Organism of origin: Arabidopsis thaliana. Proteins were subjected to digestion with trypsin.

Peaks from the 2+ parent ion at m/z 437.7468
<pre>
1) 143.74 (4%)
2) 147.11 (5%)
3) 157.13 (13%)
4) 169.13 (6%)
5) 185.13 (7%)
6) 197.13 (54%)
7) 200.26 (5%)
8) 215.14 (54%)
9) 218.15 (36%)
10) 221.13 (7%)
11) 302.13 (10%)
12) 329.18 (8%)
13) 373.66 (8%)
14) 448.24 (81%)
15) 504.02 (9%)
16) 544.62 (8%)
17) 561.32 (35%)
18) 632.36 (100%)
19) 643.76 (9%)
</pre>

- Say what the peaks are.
  * 147.11 = y1
* 218.15 = y2
* 448.24 = y4
* 561.32 = y5
* 632.36 = y6
* 329.18 = y3-H2O
* 215.14 = a2
* 157.13 = int. IA-CO
* 185.13 = int. IA
* 302.13 = int. TEA

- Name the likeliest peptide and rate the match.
  EIALTEAK (confidence 99%)